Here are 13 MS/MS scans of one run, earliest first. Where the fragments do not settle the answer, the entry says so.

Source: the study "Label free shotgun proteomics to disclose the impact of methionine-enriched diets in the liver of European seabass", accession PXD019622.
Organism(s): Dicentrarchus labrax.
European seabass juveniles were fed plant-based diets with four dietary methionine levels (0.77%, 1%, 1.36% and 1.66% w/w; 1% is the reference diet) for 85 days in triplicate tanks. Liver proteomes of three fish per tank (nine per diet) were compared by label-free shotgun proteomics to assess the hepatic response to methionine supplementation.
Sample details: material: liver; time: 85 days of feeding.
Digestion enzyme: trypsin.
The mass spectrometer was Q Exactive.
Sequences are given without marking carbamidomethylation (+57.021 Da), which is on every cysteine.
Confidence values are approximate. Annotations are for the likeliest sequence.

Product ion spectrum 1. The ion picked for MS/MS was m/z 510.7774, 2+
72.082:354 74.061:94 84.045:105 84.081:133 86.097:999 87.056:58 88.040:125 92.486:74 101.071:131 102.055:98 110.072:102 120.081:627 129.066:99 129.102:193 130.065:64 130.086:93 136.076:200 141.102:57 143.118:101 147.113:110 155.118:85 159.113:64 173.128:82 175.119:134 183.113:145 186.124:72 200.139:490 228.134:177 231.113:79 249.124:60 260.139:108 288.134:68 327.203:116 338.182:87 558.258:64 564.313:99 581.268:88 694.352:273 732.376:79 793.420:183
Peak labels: 72.08: immonium V, 84.05: immonium E-H2O, 86.10: immonium L/I, 87.06: a1, 102.06: immonium E, 136.08: immonium Y, 175.12: y1, 200.14: a2, 228.13: b2, 327.20: b3, 338.18: y2, 581.27: y4, 694.35: y5, 793.42: y6
Candidate peptides:
1. NLVLNEYR [high, 99%]
Molecular formula: C45H73N13O14
Species: Dicentrarchus labrax
Measured neutral mass: 1019.540 Da

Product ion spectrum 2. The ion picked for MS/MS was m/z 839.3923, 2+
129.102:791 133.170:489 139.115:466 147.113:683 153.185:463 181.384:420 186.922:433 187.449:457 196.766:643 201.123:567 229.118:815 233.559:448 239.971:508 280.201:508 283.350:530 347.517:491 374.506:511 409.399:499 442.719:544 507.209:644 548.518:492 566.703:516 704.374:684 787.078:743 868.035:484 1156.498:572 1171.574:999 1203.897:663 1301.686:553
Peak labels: 129.10: y1-H2O, 147.11: y1, 201.12: a2, 229.12: b2, 507.21: b4, 1171.57: y10
Candidate peptides:
1. VEYDFADDRYSAVK [low, 60%]
Measured neutral mass: 1676.770 Da

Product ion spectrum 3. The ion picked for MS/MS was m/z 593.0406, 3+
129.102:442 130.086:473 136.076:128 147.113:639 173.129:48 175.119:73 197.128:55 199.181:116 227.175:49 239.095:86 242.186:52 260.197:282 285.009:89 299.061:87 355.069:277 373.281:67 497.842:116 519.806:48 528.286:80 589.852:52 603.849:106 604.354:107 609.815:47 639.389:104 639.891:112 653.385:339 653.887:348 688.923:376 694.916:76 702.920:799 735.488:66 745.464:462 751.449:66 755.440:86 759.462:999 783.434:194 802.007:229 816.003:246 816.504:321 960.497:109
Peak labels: 129.10: y1-H2O, 130.09: y1-NH3, 147.11: y1, 199.18: LI-CO internal, 227.18: LI internal, 242.19: y2-H2O, 260.20: y2, 373.28: y3, 497.84: y9++, 519.81: b9++, 603.85: b11++, 604.35: b11++ isotope, 653.39: b12++, 653.89: b12++ isotope, 702.92: b13++, 755.44: a7, 759.46: b14++, 783.43: b7, 802.01: y15-H2O++, 816.00: b15++, 816.50: b15++ isotope
Candidate peptides:
1. RVLVGEEVRPAVVLIK [fairly high, 90%]
Molecular formula: C81H145N23O21
Species: Dicentrarchus labrax
Measured neutral mass: 1776.100 Da

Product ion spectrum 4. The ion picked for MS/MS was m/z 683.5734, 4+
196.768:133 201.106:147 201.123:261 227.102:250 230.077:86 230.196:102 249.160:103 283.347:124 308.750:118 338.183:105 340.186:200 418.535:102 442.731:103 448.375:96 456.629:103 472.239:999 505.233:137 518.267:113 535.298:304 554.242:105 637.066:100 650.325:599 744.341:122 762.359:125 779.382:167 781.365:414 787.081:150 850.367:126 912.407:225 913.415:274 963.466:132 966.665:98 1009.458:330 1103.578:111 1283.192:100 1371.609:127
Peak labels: 201.12: b2, 505.23: y8++, 518.27: y4-NH3, 535.30: y4, 650.33: y5, 781.37: y6, 912.41: y7, 1009.46: y8
Candidate peptides:
1. SIPLHNETQRPCTSTPMMDNFVR [fairly high, 90%]
Molecular formula: C114H183N35O37S3
Species: Dicentrarchus labrax
Measured neutral mass: 2730.264 Da

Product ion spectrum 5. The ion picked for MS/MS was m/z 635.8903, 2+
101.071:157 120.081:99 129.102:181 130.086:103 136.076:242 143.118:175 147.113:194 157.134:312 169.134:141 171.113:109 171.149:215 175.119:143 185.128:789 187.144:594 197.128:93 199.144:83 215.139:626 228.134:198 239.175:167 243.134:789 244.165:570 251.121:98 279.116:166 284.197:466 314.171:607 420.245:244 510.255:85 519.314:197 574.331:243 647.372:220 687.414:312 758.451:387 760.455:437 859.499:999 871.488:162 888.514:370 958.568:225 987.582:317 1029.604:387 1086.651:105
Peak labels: 101.07: immonium Q, 129.10: y1-H2O, 130.09: y1-NH3, 147.11: y1, 157.13: a2, 185.13: b2, 284.20: b3, 420.25: y4, 519.31: y5, 647.37: y6, 760.46: y7, 871.49: y8-NH3, 888.51: y8, 987.58: y9, 1086.65: y10
Candidate peptides:
1. LAVVQLQVSSVK [high, 99%]
Molecular formula: C57H103N15O17
Measured neutral mass: 1269.766 Da
Probably co-isolated: LEAVTAINTAIR, 2+, precursor 636.37. Ions: 175.12: y1, 243.13: b2, 314.17: b3, 574.33: y5, 687.41: y6, 758.45: y7, 859.50: y8, 958.57: y9, 1029.60: y10

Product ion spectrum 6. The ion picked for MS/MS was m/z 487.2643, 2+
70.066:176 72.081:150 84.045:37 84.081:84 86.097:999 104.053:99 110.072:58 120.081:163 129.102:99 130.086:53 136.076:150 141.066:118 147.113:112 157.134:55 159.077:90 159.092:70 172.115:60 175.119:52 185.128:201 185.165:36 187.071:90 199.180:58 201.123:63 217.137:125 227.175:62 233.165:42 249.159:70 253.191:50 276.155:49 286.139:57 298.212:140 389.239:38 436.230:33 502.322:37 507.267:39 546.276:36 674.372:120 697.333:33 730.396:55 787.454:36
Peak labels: 84.05: immonium E-H2O, 84.08: immonium K-NH3, 86.10: immonium L/I, 129.10: y1-H2O, 130.09: y1-NH3, 147.11: y1, 159.08: a2, 187.07: b2, 276.16: y2, 286.14: DLG internal, 389.24: y3, 502.32: y4, 674.37: y6, 787.45: y7
Candidate peptides:
1. ADLGDLLEK [high, 99%]
Molecular formula: C42H72N10O16
Species: Dicentrarchus labrax
Measured neutral mass: 972.514 Da

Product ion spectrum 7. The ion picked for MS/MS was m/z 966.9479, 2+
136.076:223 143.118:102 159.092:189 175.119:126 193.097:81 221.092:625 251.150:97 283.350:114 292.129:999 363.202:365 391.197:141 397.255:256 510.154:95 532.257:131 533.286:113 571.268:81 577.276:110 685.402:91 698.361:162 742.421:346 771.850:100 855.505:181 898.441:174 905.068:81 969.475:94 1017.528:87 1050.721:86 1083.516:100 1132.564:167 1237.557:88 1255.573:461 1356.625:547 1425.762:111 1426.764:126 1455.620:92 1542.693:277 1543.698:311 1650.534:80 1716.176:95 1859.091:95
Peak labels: 136.08: immonium Y, 159.09: immonium W, 193.10: a2, 221.09: b2, 251.15: HL internal, 292.13: b3, 363.20: a4, 391.20: b4, 397.26: y3, 577.28: b5, 698.36: y5, 771.85: y13++, 898.44: y7, 969.48: y8, 1083.52: y9, 1237.56: y11-H2O, 1255.57: y11, 1356.63: y12, 1542.69: y13, 1543.70: y13 isotope
Candidate peptides:
1. YGAVWTGDNAAEWDHLK [high, 99%]
Molecular formula: C88H121N23O27
Species: Dicentrarchus labrax
Measured neutral mass: 1931.881 Da

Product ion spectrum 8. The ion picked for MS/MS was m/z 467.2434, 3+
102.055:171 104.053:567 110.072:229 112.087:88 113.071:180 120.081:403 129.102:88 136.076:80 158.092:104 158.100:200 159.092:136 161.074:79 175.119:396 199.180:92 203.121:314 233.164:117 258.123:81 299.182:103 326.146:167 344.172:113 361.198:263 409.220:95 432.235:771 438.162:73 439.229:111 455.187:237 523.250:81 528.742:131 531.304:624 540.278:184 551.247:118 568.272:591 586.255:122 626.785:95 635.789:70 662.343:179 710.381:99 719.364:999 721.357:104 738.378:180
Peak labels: 102.06: immonium E, 104.05: immonium M, 112.09: immonium R-NH3, 158.09: y1-NH3, 159.09: immonium W, 175.12: y1, 258.12: AW internal, 326.15: PGGN internal, 344.17: y2-NH3, 361.20: y2, 432.24: y3, 439.23: b5, 455.19: PGGNE internal, 531.30: y4, 540.28: a6, 551.25: b6-NH3, 568.27: b6, 662.34: y5, 710.38: a8, 719.36: y6, 721.36: b8-NH3, 738.38: b8
Candidate peptides:
1. LPGGNEIGMVAWR [high, 99%]
Molecular formula: C62H98N18O17S
Species: Dicentrarchus labrax
Measured neutral mass: 1398.708 Da

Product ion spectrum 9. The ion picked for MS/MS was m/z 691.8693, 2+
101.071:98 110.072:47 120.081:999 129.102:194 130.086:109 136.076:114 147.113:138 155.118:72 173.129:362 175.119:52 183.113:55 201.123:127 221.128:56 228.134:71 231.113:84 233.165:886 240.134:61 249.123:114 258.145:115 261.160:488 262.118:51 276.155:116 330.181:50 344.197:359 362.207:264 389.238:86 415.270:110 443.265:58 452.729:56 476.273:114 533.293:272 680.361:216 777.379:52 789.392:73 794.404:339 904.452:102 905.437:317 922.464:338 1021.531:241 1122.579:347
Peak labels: 101.07: immonium Q, 120.08: immonium F, 129.10: y1-H2O, 130.09: y1-NH3, 147.11: y1, 173.13: TV-CO internal, 183.11: TV-H2O internal, 201.12: TV internal, 221.13: FT-CO internal, 228.13: VQ internal, 231.11: FT-H2O internal, 233.17: a2, 249.12: FT internal, 258.15: y2-H2O, 261.16: b2, 262.12: NF internal, 276.16: y2, 344.20: b3-H2O, 362.21: b3, 389.24: y3, 443.27: b4-H2O, 452.73: y8-H2O++, 476.27: y4, 533.29: y5, 680.36: y6, 777.38: y7-NH3, 794.40: y7, 904.45: y8-H2O, 905.44: y8-NH3, 922.46: y8, 1021.53: y9, 1122.58: y10
Candidate peptides:
1. LFTVQNFGSLEK [high, 99%]
Molecular formula: C64H99N15O19
Species: Dicentrarchus labrax
Measured neutral mass: 1381.724 Da

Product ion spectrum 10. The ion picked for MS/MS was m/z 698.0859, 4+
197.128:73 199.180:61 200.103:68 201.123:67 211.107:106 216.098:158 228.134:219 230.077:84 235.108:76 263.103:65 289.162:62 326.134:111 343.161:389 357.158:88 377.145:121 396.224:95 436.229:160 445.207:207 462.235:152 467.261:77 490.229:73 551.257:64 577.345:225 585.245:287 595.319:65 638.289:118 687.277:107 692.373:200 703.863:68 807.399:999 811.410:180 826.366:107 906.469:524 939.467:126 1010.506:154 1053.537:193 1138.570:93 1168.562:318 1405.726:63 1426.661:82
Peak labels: 289.16: y3, 436.23: y4, 551.26: y5, 638.29: y6, 826.37: y8, 1426.66: b12
Candidate peptides:
1. FVRPSADDFYLDHTSVLSTSDFGGR [fairly high, 90%]
Molecular formula: C124H181N33O41
Measured neutral mass: 2788.314 Da

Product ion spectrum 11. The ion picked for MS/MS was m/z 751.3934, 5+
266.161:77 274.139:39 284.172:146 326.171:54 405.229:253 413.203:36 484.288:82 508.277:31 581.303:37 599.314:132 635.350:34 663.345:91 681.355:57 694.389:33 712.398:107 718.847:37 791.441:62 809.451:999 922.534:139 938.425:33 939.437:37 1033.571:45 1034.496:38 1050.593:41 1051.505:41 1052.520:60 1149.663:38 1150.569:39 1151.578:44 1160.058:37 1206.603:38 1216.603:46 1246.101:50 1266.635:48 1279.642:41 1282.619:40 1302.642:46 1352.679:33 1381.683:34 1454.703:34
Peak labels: 266.16: y2-H2O, 274.14: b3, 284.17: y2, 326.17: PLD internal, 405.23: y7++, 413.20: PLDS internal, 484.29: y4, 581.30: y5-H2O, 599.31: y5, 663.35: PLDSIH internal, 694.39: y6-H2O, 712.40: y6, 718.85: b13-H2O++, 791.44: y7-H2O, 809.45: y7, 922.53: y8, 1033.57: y9-NH3, 1050.59: y9, 1149.66: y10, 1206.60: b11-H2O, 1246.10: b23++, 1302.64: b24++, 1454.70: b13
Candidate peptides:
1. TATEEEILHSITEVNENSSVHGLIVQLPLDSIHK [fairly high, 90%]
Molecular formula: C163H266N44O57
Measured neutral mass: 3751.931 Da

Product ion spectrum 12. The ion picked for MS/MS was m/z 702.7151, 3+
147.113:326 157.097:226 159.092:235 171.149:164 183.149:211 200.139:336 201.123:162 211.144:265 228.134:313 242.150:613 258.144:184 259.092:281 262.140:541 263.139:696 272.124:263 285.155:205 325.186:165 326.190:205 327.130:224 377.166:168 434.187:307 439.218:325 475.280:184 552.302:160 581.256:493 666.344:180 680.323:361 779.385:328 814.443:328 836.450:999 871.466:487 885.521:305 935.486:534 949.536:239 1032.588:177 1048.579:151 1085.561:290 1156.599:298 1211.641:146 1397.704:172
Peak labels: 147.11: y1, 159.09: immonium W, 242.15: ALG internal, 258.14: b5++, 272.12: GVD internal, 285.16: GLN internal, 439.22: y3, 552.30: y4, 666.34: y5, 814.44: b7, 836.45: y7, 871.47: b8, 949.54: y8, 1085.56: b10, 1156.60: b11
Candidate peptides:
1. KGTDLWLGVDALGLNIYEK picked at isotope +1 [fairly high, 90%]
Molecular formula: C97H153N23O29
Measured neutral mass: 2105.123 Da (M+1 peak)

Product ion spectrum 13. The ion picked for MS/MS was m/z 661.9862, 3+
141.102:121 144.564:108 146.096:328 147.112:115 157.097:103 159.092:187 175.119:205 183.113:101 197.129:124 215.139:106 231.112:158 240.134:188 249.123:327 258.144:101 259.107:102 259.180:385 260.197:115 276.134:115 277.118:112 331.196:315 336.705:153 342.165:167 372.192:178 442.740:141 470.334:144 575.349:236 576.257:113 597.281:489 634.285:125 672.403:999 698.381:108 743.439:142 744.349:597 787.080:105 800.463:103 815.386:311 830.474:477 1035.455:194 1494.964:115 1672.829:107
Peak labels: 175.12: y1, 249.12: a2, 259.11: b2-H2O, 276.13: AFG internal, 277.12: b2, 372.19: b3-H2O, 597.28: y5, 744.35: y6, 815.39: y7
Candidate peptides:
1. EFIFKDFNQAFGFMSR [fairly high, 90%]
Molecular formula: C94H130N22O24S
Species: Dicentrarchus labrax
Measured neutral mass: 1982.937 Da